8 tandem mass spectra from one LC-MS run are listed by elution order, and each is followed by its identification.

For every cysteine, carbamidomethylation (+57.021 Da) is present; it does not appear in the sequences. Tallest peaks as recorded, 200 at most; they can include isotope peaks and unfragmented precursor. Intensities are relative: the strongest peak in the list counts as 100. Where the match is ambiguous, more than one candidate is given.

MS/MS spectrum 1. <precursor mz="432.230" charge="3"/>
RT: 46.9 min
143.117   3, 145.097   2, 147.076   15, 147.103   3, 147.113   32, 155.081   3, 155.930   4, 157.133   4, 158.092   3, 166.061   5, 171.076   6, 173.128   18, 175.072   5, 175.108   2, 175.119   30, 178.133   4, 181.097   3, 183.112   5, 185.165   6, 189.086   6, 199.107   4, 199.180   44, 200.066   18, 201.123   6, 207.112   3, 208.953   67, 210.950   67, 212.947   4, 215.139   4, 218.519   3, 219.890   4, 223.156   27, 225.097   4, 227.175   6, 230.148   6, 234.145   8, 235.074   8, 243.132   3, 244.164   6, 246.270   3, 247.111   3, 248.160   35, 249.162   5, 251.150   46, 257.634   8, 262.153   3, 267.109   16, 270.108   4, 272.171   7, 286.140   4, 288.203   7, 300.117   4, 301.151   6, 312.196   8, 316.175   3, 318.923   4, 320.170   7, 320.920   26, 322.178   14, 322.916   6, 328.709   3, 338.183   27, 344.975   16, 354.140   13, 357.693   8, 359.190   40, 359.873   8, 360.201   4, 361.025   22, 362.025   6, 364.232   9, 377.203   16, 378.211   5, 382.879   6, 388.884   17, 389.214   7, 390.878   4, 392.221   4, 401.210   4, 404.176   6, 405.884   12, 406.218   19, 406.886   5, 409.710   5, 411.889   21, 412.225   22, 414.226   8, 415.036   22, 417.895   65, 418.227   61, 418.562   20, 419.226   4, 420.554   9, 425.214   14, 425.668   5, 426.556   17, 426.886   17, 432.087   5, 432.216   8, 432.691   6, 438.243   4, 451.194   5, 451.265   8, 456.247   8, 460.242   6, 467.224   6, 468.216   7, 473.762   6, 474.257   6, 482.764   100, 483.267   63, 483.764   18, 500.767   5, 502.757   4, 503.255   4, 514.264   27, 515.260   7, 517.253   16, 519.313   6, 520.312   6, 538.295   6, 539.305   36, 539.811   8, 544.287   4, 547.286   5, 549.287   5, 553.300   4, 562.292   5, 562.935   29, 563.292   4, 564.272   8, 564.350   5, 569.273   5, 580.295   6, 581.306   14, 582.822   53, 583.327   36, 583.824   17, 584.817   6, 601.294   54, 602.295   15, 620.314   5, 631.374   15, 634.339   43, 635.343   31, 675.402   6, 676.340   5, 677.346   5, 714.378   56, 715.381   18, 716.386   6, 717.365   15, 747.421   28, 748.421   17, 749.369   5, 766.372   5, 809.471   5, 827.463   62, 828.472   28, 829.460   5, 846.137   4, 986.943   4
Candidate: [+43.0058]-SSLHLLSHETK 0.99
Elemental formula: C55H91N17O19
Assigned peaks:
mz,ion
147.113,y1 +K
248.160,y2 +T
377.203,y3 +E
514.264,y4 +H
257.634,y4++
601.294,y5 +S
301.151,y5++
714.378,y6 +L
357.693,y6++
827.463,y7 +L
482.764,y8++ +H
322.178,y8+++
539.305,y9++ +L
359.873,y9+++
582.822,y10++ +S
388.884,y10+++
468.216,b4
581.306,b5 +L
230.148,y2-H2O
359.190,y3-H2O
473.762,y8-H2O++
200.066,b2-H2O
515.260,b9-H2O++
426.556,p-NH3+++
320.170,int. SLH-H2O
338.183,int. SLH
354.140,int. SHE
364.232,int. LHL
451.265,int. SLHL
467.224,int. LSHE
249.162,y2 13C
426.886,p-NH3+++ 13C
483.267,y8++ 13C
483.764,y8++ 13C2
539.811,y9++ 13C
583.327,y10++ 13C
583.824,y10++ 13C2
602.295,y5 13C
715.381,y6 13C
716.386,y6 13C2
828.472,y7 13C

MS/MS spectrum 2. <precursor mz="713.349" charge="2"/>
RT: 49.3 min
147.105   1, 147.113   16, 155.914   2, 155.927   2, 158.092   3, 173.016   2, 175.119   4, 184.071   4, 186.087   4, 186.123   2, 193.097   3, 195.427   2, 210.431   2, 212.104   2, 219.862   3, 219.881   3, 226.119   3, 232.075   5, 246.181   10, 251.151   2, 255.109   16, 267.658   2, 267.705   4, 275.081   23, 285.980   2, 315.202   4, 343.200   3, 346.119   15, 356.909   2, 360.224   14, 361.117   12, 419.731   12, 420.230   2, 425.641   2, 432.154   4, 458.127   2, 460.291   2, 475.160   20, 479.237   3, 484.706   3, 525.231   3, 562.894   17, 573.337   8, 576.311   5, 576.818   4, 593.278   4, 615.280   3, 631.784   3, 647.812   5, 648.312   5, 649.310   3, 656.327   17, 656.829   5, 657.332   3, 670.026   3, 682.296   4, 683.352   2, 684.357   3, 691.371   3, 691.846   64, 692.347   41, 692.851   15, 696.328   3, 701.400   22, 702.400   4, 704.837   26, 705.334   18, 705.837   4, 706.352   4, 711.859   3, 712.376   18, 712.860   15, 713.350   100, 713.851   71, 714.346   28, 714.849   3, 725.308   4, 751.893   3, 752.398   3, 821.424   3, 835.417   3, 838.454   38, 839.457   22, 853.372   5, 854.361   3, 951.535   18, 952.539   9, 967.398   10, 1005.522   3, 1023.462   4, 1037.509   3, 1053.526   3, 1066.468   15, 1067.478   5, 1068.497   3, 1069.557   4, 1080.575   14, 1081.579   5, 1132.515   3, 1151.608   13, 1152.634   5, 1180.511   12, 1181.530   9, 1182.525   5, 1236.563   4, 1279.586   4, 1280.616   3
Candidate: [+43.0058]-ACAELHQNVNVK 0.99
Elemental formula: C58H96N20O20S
Assigned peaks:
mz,ion
147.113,y1 +K
246.181,y2 +V
360.224,y3 +N
573.337,y5 +NV
701.400,y6 +Q
838.454,y7 +H
419.731,y7++
951.535,y8 +L
1080.575,y9 +E
1151.608,y10 +A
576.311,y10++
656.327,y11++ +C
275.081,b2 +[+43.0058]-AC
346.119,b3 +A
475.160,b4 +E
725.308,b6 +LH
853.372,b7 +Q
967.398,b8 +N
1066.468,b9 +V
1180.511,b10 +N
1279.586,b11 +V
343.200,y3-NH3
821.424,y7-NH3
647.812,y11-NH3++
525.231,b9-NH3++
631.784,b11-NH3++
704.837,p-NH3++
713.350,p++
232.075,int. CA
251.151,int. LH
361.117,int. CAE
479.237,int. HQNV
420.230,y7++ 13C
648.312,y11-NH3++ 13C
656.829,y11++ 13C
657.332,y11++ 13C2
702.400,y6 13C
705.334,p-NH3++ 13C
705.837,p-NH3++ 13C2
713.851,p++ 13C
839.457,y7 13C
952.539,y8 13C
1067.478,b9 13C
1081.579,y9 13C

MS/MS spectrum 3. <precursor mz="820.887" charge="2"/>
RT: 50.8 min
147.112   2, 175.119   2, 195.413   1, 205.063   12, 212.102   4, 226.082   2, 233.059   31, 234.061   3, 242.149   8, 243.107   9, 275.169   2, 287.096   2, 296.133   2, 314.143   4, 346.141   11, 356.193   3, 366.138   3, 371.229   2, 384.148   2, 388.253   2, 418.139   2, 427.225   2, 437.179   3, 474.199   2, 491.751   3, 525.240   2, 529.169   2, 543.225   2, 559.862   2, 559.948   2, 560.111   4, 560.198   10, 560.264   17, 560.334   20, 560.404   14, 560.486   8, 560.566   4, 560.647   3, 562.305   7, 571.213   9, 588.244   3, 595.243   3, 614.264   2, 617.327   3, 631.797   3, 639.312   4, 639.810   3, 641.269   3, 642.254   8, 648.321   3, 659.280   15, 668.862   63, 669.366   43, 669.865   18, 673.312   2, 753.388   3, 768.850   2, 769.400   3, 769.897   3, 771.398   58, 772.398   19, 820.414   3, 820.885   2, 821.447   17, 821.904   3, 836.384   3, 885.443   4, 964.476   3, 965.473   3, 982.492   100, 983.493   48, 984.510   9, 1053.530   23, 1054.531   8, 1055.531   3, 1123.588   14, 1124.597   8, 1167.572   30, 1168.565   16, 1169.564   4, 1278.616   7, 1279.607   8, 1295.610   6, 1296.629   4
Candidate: CAIQ[+0.9840]NAPNPGGGDLQK 0.99
Elemental formula: C67H109N21O25S
Assigned peaks:
mz,ion
147.112,y1 +K
275.169,y2 +Q
388.253,y3 +L
617.327,y6 +GGD
771.398,y8 +PG
885.443,y9 +N
982.492,y10 +P
491.751,y10++
1053.530,y11 +A
1167.572,y12 +N
1296.629,y13 +Q[+0.9840]
474.199,b4
588.244,b5 +N
659.280,b6 +A
371.229,y3-NH3
753.388,y8-H2O
964.476,y10-H2O
965.473,y10-NH3
1278.616,y13-H2O
1279.607,y13-NH3
571.213,b5-NH3
641.269,b6-H2O
642.254,b6-NH3
820.885,p++
212.102,int. PN
242.149,int. LQ
287.096,int. GGGD
384.148,int. PGGGD
772.398,y8 13C
983.493,y10 13C
1054.531,y11 13C
1055.531,y11 13C2
1168.565,y12 13C
1169.564,y12 13C2

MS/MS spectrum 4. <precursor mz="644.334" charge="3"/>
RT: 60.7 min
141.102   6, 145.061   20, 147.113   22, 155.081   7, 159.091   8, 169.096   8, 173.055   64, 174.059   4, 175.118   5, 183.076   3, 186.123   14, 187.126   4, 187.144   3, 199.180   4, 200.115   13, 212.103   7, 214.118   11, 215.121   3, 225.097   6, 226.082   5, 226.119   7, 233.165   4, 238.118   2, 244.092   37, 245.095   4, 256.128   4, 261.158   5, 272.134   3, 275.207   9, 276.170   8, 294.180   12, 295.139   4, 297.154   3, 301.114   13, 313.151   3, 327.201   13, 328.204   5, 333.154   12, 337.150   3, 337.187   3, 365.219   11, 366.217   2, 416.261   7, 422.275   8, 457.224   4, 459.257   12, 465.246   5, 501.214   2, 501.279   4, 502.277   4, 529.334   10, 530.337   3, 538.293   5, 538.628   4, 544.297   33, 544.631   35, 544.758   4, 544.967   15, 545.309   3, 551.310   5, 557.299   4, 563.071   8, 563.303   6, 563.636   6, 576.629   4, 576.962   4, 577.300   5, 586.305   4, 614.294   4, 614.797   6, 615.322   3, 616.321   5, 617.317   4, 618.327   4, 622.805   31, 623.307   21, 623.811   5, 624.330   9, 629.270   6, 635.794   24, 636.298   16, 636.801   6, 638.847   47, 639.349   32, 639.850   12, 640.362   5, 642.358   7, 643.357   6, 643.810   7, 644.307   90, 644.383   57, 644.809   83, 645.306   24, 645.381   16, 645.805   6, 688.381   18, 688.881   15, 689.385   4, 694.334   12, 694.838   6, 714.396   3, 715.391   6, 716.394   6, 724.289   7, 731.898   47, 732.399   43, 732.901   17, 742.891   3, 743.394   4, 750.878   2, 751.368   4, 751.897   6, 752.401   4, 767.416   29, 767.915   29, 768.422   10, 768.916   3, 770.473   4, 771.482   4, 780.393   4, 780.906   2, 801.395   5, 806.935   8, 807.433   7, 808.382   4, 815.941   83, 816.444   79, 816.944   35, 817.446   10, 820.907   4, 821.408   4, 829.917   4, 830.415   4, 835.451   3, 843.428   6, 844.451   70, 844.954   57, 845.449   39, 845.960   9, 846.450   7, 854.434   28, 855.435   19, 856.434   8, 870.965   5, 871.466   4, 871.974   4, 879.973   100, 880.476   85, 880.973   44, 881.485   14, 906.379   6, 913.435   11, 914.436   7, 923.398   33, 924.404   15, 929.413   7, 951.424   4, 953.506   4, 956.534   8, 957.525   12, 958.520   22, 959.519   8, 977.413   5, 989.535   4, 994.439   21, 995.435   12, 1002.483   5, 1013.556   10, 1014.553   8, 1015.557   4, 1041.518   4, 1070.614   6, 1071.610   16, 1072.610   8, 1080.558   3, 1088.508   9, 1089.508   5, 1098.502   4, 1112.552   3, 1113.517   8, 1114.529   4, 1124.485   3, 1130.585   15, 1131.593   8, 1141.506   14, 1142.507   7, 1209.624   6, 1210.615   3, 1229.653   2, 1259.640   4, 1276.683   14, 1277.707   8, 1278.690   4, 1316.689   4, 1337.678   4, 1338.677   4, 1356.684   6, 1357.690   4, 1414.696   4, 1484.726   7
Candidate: [+43.0058]-Q[+0.9840]AGPASVPLRTEEEFKK 0.99
Elemental formula: C84H135N23O29
Assigned peaks:
mz,ion
147.113,y1 +K
275.207,y2 +K
422.275,y3 +F
1276.683,y10
638.847,y10++
688.381,y11++ +V
731.898,y12++ +S
767.416,y13++ +A
815.941,y14++ +P
544.297,y14+++
844.451,y15++ +G
563.303,y15+++
879.973,y16++ +A
173.055,b1 +[+43.0058]-Q[+0.9840]
244.092,b2 +A
301.114,b3 +G
806.935,y14-H2O++
835.451,y15-H2O++
870.965,y16-H2O++
226.082,b2-H2O
617.317,b12-H2O++
145.061,a1
141.102,int. PA-CO
155.081,int. GP
169.096,int. PA
226.119,int. AGP
238.118,int. PAS-H2O
256.128,int. PAS
276.170,int. FK
297.154,int. AGPA
313.151,int. GPAS
174.059,b1 13C
245.095,b2 13C
544.631,y14+++ 13C
544.967,y14+++ 13C2
563.636,y15+++ 13C
639.349,y10++ 13C
639.850,y10++ 13C2
688.881,y11++ 13C
689.385,y11++ 13C2
732.399,y12++ 13C
732.901,y12++ 13C2
767.915,y13++ 13C
768.422,y13++ 13C2
807.433,y14-H2O++ 13C
816.444,y14++ 13C
816.944,y14++ 13C2
817.446,y14++ 13C3
844.954,y15++ 13C
845.449,y15++ 13C2
871.466,y16-H2O++ 13C
871.974,y16-H2O++ 13C2
880.476,y16++ 13C
880.973,y16++ 13C2

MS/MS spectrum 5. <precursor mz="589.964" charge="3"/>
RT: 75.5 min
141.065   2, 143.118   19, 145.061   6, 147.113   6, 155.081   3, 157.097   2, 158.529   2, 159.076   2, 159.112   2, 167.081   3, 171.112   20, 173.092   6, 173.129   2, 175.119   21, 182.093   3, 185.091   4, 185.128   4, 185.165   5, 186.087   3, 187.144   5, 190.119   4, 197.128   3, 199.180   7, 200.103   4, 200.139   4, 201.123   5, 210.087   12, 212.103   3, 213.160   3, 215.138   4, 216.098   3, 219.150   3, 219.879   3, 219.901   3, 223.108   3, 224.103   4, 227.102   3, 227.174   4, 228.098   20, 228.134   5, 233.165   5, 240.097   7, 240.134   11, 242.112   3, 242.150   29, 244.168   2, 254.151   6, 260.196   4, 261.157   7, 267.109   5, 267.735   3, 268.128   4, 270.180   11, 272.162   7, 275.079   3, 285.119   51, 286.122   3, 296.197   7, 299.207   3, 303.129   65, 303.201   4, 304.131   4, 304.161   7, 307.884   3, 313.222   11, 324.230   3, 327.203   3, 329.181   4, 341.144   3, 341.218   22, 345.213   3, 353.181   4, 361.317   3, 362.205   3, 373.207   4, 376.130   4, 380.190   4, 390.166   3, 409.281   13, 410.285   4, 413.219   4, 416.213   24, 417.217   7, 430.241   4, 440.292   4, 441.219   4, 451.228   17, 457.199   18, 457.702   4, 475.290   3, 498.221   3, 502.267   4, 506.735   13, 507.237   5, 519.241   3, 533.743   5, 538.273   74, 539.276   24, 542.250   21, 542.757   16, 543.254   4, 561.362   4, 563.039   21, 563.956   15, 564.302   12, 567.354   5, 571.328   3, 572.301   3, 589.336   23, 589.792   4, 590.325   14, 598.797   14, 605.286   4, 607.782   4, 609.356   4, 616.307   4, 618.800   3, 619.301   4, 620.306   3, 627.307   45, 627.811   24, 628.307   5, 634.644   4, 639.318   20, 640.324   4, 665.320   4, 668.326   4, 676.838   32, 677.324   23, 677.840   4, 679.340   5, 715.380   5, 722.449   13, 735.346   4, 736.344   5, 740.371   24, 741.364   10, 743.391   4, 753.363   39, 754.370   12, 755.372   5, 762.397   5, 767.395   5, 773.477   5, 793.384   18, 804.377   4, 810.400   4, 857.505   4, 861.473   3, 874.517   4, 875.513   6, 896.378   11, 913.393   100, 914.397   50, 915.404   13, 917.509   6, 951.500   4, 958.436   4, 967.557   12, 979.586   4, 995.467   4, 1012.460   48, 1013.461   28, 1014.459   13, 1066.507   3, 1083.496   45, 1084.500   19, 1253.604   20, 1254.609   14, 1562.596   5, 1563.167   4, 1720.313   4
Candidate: [+43.0058]-TTGLVGLAVCNTPHER 0.99
Elemental formula: C73H122N24O25S
Assigned peaks:
mz,ion
175.119,y1 +R
304.161,y2 +E
441.219,y3 +H
538.273,y4 +P
639.318,y5 +T
753.363,y6 +N
913.393,y7 +C
457.199,y7++
1012.460,y8 +V
506.735,y8++
1083.496,y9 +A
542.250,y9++
598.797,y10++ +L
1253.604,y11 +G
627.307,y11++
676.838,y12++ +V
145.061,b1 +[+43.0058]-T
303.129,b3 +TG
416.213,b4 +L
572.301,b6 +VG
735.346,y6-H2O
498.221,y8-NH3++
533.743,y9-NH3++
668.326,y12-NH3++
228.098,b2-H2O
285.119,b3-H2O
141.065,int. TG-H2O
143.118,int. GL-CO
157.097,int. VG
159.076,int. TG
171.112,int. GL
185.128,int. LA
185.165,int. LV-CO
213.160,int. LV
216.098,int. NT
242.150,int. GLA
254.151,int. TGL-H2O
267.109,int. HE
270.180,int. GLV
272.162,int. TGL
275.079,int. CN
327.203,int. GLVG
341.218,int. VGLA
376.130,int. CNT
286.122,b3-H2O 13C
304.131,b3 13C
417.217,b4 13C
457.702,y7++ 13C
507.237,y8++ 13C
539.276,y4 13C
542.757,y9++ 13C
543.254,y9++ 13C2
627.811,y11++ 13C
628.307,y11++ 13C2
640.324,y5 13C
754.370,y6 13C
755.372,y6 13C2
914.397,y7 13C
915.404,y7 13C2
1013.461,y8 13C
1014.459,y8 13C2
1084.500,y9 13C
1254.609,y11 13C

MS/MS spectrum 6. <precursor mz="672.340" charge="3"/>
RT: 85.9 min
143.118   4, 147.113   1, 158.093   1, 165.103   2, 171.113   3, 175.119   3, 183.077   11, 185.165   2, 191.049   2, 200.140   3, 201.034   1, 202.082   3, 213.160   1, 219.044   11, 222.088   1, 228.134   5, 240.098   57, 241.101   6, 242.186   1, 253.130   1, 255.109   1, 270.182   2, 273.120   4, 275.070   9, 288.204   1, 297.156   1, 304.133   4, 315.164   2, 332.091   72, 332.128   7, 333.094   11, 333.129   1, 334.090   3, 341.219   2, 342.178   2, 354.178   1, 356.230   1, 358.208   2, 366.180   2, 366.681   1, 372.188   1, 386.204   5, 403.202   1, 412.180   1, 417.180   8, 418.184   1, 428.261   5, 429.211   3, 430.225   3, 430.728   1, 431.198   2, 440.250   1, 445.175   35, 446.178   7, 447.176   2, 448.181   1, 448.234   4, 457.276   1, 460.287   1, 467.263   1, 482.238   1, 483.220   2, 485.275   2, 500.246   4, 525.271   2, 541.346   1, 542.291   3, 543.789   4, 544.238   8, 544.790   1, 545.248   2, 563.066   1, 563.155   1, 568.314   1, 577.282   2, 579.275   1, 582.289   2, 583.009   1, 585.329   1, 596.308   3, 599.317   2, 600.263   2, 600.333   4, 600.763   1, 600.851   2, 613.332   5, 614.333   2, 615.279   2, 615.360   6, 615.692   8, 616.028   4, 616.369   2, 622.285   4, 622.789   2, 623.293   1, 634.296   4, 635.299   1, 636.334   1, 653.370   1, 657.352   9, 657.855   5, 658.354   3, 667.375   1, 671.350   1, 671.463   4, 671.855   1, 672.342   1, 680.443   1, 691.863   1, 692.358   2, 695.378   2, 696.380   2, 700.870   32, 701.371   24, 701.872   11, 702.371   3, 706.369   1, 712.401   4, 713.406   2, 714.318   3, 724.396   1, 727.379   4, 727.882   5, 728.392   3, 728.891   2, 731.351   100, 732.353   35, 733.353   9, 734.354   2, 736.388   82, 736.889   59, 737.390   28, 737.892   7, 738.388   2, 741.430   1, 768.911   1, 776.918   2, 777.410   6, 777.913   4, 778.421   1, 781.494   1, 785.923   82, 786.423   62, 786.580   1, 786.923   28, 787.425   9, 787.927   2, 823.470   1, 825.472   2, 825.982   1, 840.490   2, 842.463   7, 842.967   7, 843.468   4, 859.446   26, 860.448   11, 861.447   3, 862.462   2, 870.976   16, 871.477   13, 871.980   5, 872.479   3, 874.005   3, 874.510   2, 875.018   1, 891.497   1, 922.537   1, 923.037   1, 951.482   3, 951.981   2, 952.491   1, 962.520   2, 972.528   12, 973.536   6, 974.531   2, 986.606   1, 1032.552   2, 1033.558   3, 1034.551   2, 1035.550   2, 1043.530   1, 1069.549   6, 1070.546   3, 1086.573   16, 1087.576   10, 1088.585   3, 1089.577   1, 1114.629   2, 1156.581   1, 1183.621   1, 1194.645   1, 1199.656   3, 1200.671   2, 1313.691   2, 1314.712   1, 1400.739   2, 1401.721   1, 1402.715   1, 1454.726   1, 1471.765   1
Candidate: [+43.0058]-ACGLVASNLNLKPGECLR 0.99
Elemental formula: C83H143N27O27S2
Assigned peaks:
mz,ion
175.119,y1 +R
288.204,y2 +L
448.234,y3 +C
577.282,y4 +E
634.296,y5 +G
731.351,y6 +P
366.180,y6++
859.446,y7 +K
430.225,y7++
972.528,y8 +L
1086.573,y9 +N
543.789,y9++
1199.656,y10 +L
600.333,y10++
1313.691,y11 +N
657.352,y11++
1400.739,y12 +S
700.870,y12++
1471.765,y13 +A
736.388,y13++
785.923,y14++ +V
842.463,y15++ +L
870.976,y16++ +G
1156.581,b11
158.093,y1-NH3
714.318,y6-NH3
1069.549,y9-NH3
691.863,y12-H2O++
692.358,y12-NH3++
727.379,y13-H2O++
727.882,y13-NH3++
776.918,y14-H2O++
777.410,y14-NH3++
862.462,y16-NH3++
672.342,p+++
143.118,int. GL-CO
171.113,int. GL
185.165,int. LV-CO
200.140,int. NL-CO
202.082,int. SN
213.160,int. LV
228.134,int. NL
242.186,int. LK
255.109,int. ASN-H2O
270.182,int. GLV
273.120,int. ASN
297.156,int. SNL-H2O
315.164,int. SNL
341.219,int. LNL
342.178,int. NLN
356.230,int. NLK
372.188,int. VASN
386.204,int. ASNL
429.211,int. SNLN
366.681,y6++ 13C
430.728,y7++ 13C
635.299,y5 13C
657.855,y11++ 13C
658.354,y11++ 13C2
701.371,y12++ 13C
701.872,y12++ 13C2
702.371,y12++ 13C3
732.353,y6 13C
733.353,y6 13C2
734.354,y6 13C3
736.889,y13++ 13C
737.390,y13++ 13C2
737.892,y13++ 13C3
777.913,y14-NH3++ 13C
778.421,y14-NH3++ 13C2
786.423,y14++ 13C
786.923,y14++ 13C2
787.425,y14++ 13C3
842.967,y15++ 13C
843.468,y15++ 13C2
860.448,y7 13C
861.447,y7 13C2
871.477,y16++ 13C
871.980,y16++ 13C2
872.479,y16++ 13C3
973.536,y8 13C
974.531,y8 13C2
1070.546,y9-NH3 13C
1087.576,y9 13C
1088.585,y9 13C2

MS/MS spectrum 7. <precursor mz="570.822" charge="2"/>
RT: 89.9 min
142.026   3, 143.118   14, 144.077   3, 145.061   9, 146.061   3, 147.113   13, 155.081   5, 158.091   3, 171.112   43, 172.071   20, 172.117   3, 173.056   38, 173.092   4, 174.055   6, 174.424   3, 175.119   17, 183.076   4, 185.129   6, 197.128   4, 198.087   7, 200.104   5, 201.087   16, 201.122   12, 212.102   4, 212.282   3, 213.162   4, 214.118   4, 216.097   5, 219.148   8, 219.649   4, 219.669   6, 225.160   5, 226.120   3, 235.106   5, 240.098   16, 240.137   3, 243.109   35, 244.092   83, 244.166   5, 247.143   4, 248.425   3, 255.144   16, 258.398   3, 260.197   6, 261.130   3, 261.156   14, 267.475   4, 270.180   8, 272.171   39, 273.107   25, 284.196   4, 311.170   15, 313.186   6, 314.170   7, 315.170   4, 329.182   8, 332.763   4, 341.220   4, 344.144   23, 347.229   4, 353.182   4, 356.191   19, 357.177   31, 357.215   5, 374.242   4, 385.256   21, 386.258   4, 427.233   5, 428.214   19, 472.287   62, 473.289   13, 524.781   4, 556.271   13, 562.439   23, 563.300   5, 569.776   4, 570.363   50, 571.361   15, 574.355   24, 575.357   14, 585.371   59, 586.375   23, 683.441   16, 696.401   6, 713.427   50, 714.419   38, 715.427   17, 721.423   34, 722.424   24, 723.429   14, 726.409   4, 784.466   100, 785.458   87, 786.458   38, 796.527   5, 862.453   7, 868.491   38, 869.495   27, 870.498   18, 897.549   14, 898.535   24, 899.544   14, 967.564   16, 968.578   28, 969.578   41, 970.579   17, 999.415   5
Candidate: [+43.0058]-Q[+0.9840]ALAQISLPR 0.90; alternatively [+43.0058]-QALAQ[+0.9840]ISLPR 0.10
The site of the modification is ambiguous.
Elemental formula: C49H85N15O16
Assigned peaks for the first candidate:
mz,ion
175.119,y1 +R
272.171,y2 +P
385.256,y3 +L
472.287,y4 +S
585.371,y5 +I
713.427,y6 +Q
357.215,y6++
784.466,y7 +A
897.549,y8 +L
968.578,y9 +A
173.056,b1 +[+43.0058]-Q[+0.9840]
244.092,b2 +A
357.177,b3 +L
428.214,b4 +A
556.271,b5 +Q
158.091,y1-NH3
255.144,y2-NH3
696.401,y6-NH3
145.061,a1
216.097,a2
329.182,a3
185.129,int. AL
200.104,int. AQ
201.122,int. IS
313.186,int. LAQ
386.258,y3 13C
473.289,y4 13C
586.375,y5 13C

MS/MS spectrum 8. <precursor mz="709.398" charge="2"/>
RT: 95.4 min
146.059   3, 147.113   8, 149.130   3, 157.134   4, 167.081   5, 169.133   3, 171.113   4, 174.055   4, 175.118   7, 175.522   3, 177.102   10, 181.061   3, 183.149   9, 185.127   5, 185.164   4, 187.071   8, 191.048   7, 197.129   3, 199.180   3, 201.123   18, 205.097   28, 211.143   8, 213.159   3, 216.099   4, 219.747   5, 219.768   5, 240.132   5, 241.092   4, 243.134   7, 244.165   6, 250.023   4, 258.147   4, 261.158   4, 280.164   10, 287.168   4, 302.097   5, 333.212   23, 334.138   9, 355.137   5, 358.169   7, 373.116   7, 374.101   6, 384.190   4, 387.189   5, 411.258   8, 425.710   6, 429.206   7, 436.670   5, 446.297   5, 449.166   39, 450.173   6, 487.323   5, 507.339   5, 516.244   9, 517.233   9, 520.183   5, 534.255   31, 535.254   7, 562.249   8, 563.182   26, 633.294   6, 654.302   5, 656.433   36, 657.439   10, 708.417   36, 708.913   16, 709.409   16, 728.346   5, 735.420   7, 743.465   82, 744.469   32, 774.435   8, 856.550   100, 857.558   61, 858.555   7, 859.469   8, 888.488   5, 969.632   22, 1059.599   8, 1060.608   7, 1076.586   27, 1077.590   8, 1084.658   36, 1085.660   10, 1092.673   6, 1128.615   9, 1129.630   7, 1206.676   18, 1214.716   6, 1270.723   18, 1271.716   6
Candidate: FGQ[+0.9840]DIISPLLSVK 0.99
Elemental formula: C66H108N14O20
Assigned peaks:
mz,ion
147.113,y1 +K
333.212,y3 +SV
446.297,y4 +L
656.433,y6 +PL
743.465,y7 +S
856.550,y8 +I
969.632,y9 +I
1084.658,y10 +D
1270.723,y12 +GQ[+0.9840]
205.097,b2 +FG
334.138,b3 +Q[+0.9840]
449.166,b4 +D
562.249,b5 +I
177.102,a2
534.255,a5
183.149,int. PL-CO
187.071,int. GQ[+0.9840]
201.123,int. IS
211.143,int. PL
302.097,int. GQ[+0.9840]D
411.258,int. IISP
450.173,b4 13C
535.254,a5 13C
657.439,y6 13C
744.469,y7 13C
857.558,y8 13C
858.555,y8 13C2
1085.660,y10 13C
1271.716,y12 13C

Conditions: Origin (species): Homo sapiens. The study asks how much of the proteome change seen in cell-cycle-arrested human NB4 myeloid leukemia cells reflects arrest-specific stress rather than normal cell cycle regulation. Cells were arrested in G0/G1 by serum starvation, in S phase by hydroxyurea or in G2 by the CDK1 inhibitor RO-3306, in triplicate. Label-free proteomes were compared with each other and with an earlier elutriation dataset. Sample details: strain: NB4; material: cells; medium: RPMI-1640; method: label-free nanoLC-MS/MS, Q Exactive, Top10 HCD. The proteins were cleaved with trypsin. Method used for fragmentation: HCD.